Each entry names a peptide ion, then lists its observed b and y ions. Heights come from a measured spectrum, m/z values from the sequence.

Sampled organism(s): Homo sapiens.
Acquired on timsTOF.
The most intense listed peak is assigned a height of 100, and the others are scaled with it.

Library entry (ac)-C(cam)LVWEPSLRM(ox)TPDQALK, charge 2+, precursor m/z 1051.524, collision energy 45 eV
-----
Ion at 574.320, int. 100.0 <y5>;
Ion at 772.420, int. 90.1 <y7>;
Ion at 919.455, int. 70.3 <y8>;
Ion at 1275.673, int. 27.0 <y11>;
Ion at 1528.729, int. 33.3 <b12>
-----

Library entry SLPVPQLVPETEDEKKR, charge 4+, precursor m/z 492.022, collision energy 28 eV
-----
Ion at 338.193, int. 55.8 <y5++>;
Ion at 397.245, int. 29.3 <b4>;
Ion at 402.714, int. 46.4 <y6++>;
Ion at 517.759, int. 100.0 <y8++>;
Ion at 560.352, int. 34.8 <y4>;
Ion at 566.286, int. 75.1 <y9++>;
Ion at 615.820, int. 85.6 <y10++>;
Ion at 622.356, int. 54.7 <b6>;
Ion at 675.378, int. 48.6 <y5>;
Ion at 735.440, int. 40.9 <b7>;
Ion at 736.391, int. 48.6 <y12++>;
Ion at 784.918, int. 49.7 <y13++>;
Ion at 804.421, int. 18.2 <y6>;
Ion at 905.469, int. 47.5 <y7>;
Ion at 1034.511, int. 29.3 <y8>;
Ion at 1131.564, int. 45.3 <y9>
-----

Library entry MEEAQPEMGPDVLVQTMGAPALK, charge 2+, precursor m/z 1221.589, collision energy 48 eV
-----
Ion at 390.133, int. 77.0 <b3>;
Ion at 428.287, int. 83.4 <y4>;
Ion at 499.324, int. 48.2 <y5>;
Ion at 589.229, int. 78.4 <b5>;
Ion at 916.492, int. 100.0 <y9>;
Ion at 946.365, int. 26.6 <b8>;
Ion at 1128.645, int. 43.2 <y11>;
Ion at 1314.534, int. 97.1 <b12>;
Ion at 1496.814, int. 20.1 <y15>
-----